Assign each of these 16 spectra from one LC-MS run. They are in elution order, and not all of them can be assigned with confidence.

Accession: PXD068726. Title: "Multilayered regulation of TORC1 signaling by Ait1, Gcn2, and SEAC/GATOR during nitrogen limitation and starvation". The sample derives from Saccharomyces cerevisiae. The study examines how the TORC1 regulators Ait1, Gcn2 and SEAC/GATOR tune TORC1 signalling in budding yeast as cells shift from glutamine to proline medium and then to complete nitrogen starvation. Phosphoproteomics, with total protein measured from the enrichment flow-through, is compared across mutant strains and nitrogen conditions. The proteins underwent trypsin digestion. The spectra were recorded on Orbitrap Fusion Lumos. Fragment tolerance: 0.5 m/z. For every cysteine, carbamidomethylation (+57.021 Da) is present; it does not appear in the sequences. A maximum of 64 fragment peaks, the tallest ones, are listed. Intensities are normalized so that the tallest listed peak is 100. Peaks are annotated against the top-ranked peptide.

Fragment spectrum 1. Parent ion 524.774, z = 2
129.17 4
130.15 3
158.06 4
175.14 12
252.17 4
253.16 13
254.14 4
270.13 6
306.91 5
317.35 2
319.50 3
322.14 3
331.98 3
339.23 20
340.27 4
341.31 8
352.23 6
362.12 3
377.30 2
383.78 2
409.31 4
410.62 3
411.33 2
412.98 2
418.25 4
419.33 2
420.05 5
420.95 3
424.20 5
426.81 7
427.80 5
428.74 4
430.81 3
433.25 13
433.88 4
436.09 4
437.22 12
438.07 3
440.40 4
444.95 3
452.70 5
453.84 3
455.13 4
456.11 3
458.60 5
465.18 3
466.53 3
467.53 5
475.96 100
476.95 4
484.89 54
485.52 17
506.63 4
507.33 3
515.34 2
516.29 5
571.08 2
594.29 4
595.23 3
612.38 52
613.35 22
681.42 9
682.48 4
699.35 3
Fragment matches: 175.14 (y1) | 317.35 (y3) | 418.25 (y4) | 515.34 (y5) | 612.38 (y6) | 270.13 (b2) | 437.22 (b3) | 681.42 (y7-H3PO4) | 252.17 (b2-H2O) | 253.16 (b2-NH3) | 339.23 (b3-H3PO4) | 409.31 (a3) | 475.96 (precursor-H3PO4²⁺) | 438.07 (b3+i) | 682.48 (y7-H3PO4+i)
Peptide candidates:
1. LRS[+79.9663]PPTAAR: 90%
Calculated mass: 1047.5226 Da
Intensity explained: 47%
Bond coverage: 6 of 8

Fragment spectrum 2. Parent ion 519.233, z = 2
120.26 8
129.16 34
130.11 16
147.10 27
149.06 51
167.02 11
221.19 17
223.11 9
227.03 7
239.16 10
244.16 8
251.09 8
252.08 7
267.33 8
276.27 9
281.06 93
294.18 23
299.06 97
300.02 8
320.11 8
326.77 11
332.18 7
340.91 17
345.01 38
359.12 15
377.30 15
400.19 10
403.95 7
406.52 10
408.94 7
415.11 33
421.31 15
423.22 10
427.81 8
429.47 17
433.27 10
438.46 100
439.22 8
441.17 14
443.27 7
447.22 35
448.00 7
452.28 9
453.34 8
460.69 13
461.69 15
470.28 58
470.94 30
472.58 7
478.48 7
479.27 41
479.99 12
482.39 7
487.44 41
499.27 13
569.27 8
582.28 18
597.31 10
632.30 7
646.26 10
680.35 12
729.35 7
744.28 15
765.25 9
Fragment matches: 147.10 (y1) | 294.18 (y2) | 441.17 (y3) | 244.16 (b2) | 597.31 (b5) | 299.06 (b5²⁺) | 744.28 (b6) | 129.16 (y1-H2O) | 423.22 (y3-H2O) | 227.03 (b2-NH3) | 400.19 (b4-H3PO4) | 499.27 (b5-H3PO4) | 646.26 (b6-H3PO4) | 470.28 (precursor-H3PO4²⁺) | 120.26 (imm F)
Peptide candidates:
1. SRS[+79.9663]SVM[+15.9949]FK: 45%
2. SRSS[+79.9663]VM[+15.9949]FK: 35%
3. something else: 20%

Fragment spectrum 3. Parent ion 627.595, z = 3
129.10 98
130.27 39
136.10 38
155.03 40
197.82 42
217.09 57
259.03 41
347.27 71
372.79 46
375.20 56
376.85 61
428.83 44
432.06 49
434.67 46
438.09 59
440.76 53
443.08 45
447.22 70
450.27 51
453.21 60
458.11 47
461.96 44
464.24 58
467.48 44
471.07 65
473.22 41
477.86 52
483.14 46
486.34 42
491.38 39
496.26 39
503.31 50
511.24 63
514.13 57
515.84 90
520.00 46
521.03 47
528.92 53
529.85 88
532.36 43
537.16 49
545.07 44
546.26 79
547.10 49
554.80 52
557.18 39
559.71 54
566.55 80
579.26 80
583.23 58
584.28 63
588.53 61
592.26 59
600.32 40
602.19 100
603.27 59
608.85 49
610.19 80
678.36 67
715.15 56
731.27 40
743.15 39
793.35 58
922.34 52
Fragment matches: 347.27 (y3) | 678.36 (y6) | 793.35 (y7) | 922.34 (y8) | 461.96 (y8²⁺) | 473.22 (b5) | 545.07 (b10²⁺) | 602.19 (b6 or b11²⁺)
Peptide candidates:
1. GGKDDEIDEEDDSEEAK: 80%
2. something else: 20%

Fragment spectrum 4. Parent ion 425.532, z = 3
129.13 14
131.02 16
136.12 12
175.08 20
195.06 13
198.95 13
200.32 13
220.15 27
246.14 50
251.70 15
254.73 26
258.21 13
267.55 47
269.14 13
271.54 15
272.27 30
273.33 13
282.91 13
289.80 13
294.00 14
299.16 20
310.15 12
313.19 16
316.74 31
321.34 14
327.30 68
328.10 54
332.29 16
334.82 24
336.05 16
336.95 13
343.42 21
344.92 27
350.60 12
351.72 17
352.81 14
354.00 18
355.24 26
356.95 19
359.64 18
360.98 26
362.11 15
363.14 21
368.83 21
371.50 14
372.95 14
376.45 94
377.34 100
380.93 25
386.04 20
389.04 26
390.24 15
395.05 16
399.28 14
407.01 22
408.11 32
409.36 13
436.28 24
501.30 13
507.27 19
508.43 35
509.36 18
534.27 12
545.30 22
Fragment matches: -
Peptide candidates: no reliable match

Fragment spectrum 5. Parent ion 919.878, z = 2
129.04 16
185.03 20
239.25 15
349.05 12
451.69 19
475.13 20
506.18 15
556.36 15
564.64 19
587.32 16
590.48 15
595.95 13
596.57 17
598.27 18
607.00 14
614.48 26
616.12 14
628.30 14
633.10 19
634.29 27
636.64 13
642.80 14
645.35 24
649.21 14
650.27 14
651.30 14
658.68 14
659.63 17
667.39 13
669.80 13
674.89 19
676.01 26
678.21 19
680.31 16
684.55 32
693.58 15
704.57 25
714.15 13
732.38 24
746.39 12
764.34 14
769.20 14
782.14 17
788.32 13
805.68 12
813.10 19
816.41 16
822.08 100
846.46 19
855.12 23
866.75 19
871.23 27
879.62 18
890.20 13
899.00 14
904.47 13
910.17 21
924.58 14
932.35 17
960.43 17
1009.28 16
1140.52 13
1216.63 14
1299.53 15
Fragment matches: 475.13 (y5) | 633.10 (y7) | 732.38 (y8) | 846.46 (y9) | 1216.63 (y13-H3PO4) | 651.30 (b6-H3PO4) | 1009.28 (b9-H3PO4) | 598.27 (b11-H3PO4²⁺)
Peptide candidates:
1. KT[+79.9663]NTGS[+79.9663]DENVSASGGVR: 50%
2. KTNT[+79.9663]GS[+79.9663]DENVSASGGVR: 35%
3. KT[+79.9663]NT[+79.9663]GSDENVSASGGVR: 10%

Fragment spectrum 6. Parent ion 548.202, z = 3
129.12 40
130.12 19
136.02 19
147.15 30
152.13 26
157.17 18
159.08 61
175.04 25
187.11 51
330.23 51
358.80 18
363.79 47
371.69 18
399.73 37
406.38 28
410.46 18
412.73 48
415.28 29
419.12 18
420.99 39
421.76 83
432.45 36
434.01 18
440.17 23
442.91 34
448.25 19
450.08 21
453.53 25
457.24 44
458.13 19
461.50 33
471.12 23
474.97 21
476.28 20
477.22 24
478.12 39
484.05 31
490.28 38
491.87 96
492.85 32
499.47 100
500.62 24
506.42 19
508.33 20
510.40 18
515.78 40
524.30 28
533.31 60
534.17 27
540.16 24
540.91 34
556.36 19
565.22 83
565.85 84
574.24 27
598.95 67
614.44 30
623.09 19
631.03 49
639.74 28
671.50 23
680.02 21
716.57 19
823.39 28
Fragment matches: -
Peptide candidates: no confident match

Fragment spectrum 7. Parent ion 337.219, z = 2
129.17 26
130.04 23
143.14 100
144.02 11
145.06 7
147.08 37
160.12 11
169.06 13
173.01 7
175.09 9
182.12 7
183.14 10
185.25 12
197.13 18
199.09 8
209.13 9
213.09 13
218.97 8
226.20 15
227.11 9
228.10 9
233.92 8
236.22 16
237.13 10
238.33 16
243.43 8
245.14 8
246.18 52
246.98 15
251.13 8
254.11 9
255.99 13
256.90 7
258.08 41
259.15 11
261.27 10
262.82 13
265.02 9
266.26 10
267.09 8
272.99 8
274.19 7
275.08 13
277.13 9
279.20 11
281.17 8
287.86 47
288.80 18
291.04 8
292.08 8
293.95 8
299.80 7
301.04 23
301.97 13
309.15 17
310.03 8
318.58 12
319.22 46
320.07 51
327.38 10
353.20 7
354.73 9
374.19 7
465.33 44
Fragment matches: -
Peptide candidates: no confident match

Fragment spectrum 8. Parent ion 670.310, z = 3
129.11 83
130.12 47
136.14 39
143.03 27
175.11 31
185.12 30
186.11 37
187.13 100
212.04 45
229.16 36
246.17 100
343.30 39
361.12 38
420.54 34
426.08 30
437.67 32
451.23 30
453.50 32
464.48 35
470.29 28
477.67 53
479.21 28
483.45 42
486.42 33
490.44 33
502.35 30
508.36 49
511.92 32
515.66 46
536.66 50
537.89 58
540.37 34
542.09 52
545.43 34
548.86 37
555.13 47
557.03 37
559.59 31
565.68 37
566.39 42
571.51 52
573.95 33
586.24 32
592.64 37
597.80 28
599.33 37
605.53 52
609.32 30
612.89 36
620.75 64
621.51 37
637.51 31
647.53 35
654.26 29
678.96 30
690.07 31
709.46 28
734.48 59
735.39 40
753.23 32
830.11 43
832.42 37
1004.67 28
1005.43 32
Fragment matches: 175.11 (y1) | 246.17 (y2) | 361.12 (y3) | 508.36 (y4) | 612.89 (y11²⁺) | 734.48 (y13²⁺) | 542.09 (b5) | 654.26 (b6-NH3) | 187.13 (a2)
Peptide candidates:
1. DVNNVENDTNSGNKFDAR: 90%
Calculated mass: 2007.8882 Da
Intensity explained: 19%
Bond coverage: 6 of 17

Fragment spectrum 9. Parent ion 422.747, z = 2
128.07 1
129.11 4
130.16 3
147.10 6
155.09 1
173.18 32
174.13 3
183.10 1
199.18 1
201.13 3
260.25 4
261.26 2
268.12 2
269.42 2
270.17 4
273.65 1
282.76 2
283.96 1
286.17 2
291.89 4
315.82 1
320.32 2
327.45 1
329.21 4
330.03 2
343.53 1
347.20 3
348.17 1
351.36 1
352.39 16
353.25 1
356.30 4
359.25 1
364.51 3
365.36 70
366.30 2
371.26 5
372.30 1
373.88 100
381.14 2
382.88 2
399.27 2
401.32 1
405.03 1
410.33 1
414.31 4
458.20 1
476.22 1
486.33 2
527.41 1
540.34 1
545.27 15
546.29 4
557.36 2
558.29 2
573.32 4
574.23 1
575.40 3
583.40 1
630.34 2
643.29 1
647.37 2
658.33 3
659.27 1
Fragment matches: -
Peptide candidates: no confident match

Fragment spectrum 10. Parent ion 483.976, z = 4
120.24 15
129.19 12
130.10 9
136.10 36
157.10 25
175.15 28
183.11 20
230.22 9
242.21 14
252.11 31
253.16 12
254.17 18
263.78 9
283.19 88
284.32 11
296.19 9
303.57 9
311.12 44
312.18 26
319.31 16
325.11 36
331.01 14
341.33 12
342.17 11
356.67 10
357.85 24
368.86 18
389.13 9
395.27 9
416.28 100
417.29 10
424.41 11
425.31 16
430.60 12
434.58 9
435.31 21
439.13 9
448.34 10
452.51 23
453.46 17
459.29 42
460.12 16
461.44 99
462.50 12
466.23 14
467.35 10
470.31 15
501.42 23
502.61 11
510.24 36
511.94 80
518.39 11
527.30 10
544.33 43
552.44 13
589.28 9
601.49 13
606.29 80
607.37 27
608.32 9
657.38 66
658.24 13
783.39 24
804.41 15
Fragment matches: 175.15 (y1) | 312.18 (y2) | 459.29 (y3) | 606.29 (y4) | 254.17 (b2) | 425.31 (b7²⁺) | 589.28 (y4-NH3) | 416.28 (b7-H2O²⁺) | 510.24 (b9-H3PO4²⁺) | 120.24 (imm F) | 460.12 (y3+i) | 607.37 (y4+i)
Peptide candidates:
1. RPSQS[+79.9663]GRST[+79.9663]PIFFHR: 40%
2. RPSQS[+79.9663]GRS[+79.9663]TPIFFHR: 15%
3. RPS[+79.9663]QSGRST[+79.9663]PIFFHR: 15%
4. RPSQSGRS[+79.9663]T[+79.9663]PIFFHR: 15%
5. something else: 15%

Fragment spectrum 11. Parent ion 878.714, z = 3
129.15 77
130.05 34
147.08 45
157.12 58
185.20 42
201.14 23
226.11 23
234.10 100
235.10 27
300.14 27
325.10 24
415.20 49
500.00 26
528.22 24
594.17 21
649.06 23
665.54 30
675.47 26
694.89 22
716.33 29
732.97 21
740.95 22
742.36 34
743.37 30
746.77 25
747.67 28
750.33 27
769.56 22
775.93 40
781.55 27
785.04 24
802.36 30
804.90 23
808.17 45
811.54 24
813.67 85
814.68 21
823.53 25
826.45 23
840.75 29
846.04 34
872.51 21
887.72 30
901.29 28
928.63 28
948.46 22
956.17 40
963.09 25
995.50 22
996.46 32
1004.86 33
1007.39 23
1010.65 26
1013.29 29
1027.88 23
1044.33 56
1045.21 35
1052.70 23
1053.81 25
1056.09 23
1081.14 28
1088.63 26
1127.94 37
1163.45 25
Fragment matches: 147.08 (y1) | 234.10 (y2) | 594.17 (y6) | 665.54 (y7) | 823.53 (y9) | 1053.81 (y19²⁺) | 740.95 (y20³⁺) | 185.20 (b2) | 300.14 (b3) | 415.20 (b4) | 528.22 (b5) | 129.15 (y1-H2O) | 1007.39 (y11-H3PO4) | 747.67 (y15-H3PO4²⁺) | 716.33 (b13-H3PO4²⁺) | 901.29 (b16-H3PO4²⁺) | 157.12 (a2) | 846.04 (precursor-H3PO4³⁺)
Peptide candidates:
1. LADDLFSNS[+79.9663]SRRSS[+79.9663]DSAASSSVSK: 20%
2. LADDLFSNSSRRS[+79.9663]S[+79.9663]DSAASSSVSK: 10%
3. LADDLFSNS[+79.9663]S[+79.9663]RRSSDSAASSSVSK: 10%
4. LADDLFSNSS[+79.9663]RRSS[+79.9663]DSAASSSVSK: 10%
5. something else: 50%

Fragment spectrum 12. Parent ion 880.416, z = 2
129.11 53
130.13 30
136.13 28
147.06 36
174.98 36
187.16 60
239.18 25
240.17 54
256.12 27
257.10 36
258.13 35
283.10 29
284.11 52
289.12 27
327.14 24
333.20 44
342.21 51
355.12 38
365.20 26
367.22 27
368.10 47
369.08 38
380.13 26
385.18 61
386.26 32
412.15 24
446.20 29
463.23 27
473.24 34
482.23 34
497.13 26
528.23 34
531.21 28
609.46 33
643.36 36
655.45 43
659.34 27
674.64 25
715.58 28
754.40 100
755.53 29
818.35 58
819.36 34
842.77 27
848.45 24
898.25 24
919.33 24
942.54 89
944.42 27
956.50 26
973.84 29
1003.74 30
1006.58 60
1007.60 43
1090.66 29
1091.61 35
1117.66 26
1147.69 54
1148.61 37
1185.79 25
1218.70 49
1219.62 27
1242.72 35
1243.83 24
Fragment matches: -
Peptide candidates: unknown

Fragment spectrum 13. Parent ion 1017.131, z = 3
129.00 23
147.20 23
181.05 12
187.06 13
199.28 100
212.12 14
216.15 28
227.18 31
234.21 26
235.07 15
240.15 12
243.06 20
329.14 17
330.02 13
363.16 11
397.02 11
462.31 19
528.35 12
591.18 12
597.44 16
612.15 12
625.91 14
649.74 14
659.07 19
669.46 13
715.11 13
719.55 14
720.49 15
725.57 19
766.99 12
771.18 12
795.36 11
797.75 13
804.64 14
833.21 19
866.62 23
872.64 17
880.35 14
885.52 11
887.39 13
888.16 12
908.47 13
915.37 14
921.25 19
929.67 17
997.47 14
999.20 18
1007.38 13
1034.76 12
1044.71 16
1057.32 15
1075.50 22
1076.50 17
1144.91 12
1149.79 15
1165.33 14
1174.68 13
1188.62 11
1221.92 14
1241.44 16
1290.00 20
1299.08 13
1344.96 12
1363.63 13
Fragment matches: 147.20 (y1) | 234.21 (y2) | 462.31 (y4) | 720.49 (y6) | 1075.50 (y9) | 1174.68 (y10) | 1034.76 (y18²⁺) | 1290.00 (y22²⁺) | 227.18 (b2) | 216.15 (y2-H2O) | 997.47 (b9-H3PO4) | 199.28 (a2) | 1076.50 (y9+i)
Peptide candidates:
1. LIEDS[+79.9663]DNDIDHAKDVDVNQLEEEVSK: 98%
Calculated mass: 3048.3449 Da
Intensity explained: 32%
Bond coverage: 9 of 25

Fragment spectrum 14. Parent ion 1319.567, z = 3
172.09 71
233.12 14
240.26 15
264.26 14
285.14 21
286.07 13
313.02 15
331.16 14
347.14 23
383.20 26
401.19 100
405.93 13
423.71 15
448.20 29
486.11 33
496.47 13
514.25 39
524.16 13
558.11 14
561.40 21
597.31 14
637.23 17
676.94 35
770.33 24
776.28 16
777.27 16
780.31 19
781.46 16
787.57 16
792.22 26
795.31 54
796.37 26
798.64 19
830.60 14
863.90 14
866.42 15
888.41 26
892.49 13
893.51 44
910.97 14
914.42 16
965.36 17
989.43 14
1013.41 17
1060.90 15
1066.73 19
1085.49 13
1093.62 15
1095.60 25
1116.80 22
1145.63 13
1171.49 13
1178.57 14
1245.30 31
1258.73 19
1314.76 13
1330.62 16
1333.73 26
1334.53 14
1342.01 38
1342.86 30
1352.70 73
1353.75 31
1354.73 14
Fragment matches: 347.14 (y3) | 448.20 (y4) | 561.40 (y5) | 1352.70 (y12) | 676.94 (y12²⁺) | 795.31 (y20³⁺) | 1342.01 (y23²⁺) | 172.09 (b2) | 285.14 (b3) | 780.31 (b8-H2O) | 1353.75 (y12+i)
Peptide candidates:
1. GNIPSTDLPS[+79.9663]DPPSDKEEVTDSY[+79.9663]PYSNSENITAEK: 15%
2. GNIPSTDLPS[+79.9663]DPPSDKEEVTDS[+79.9663]YPYSNSENITAEK: 10%
3. GNIPSTDLPS[+79.9663]DPPSDKEEVT[+79.9663]DSYPYSNSENITAEK: 10%
4. GNIPSTDLPS[+79.9663]DPPS[+79.9663]DKEEVTDSYPYSNSENITAEK: 10%
5. something else: 55%

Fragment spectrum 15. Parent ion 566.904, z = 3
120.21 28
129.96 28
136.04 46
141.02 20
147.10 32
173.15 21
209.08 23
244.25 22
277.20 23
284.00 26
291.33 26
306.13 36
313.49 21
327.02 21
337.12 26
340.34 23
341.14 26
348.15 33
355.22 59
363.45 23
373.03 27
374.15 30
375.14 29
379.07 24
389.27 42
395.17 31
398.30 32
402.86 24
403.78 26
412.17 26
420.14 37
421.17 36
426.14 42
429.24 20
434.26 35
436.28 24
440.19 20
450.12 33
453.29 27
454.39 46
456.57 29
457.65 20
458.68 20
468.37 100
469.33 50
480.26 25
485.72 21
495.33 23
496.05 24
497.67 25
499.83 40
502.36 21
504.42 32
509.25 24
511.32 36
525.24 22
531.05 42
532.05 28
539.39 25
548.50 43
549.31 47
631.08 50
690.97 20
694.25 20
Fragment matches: -
Peptide candidates: not identified

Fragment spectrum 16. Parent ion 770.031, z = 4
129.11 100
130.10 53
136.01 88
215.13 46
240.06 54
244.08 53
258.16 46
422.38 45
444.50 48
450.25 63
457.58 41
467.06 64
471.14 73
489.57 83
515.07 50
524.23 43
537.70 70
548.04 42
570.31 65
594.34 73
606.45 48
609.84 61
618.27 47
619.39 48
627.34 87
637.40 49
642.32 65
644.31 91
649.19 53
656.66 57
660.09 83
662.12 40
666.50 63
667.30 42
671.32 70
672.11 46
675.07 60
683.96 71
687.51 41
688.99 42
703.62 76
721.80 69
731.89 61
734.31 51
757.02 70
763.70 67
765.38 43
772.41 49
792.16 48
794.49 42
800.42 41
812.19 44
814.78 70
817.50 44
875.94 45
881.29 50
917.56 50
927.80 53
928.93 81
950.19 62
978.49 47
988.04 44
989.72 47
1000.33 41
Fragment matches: -
Peptide candidates: no confident match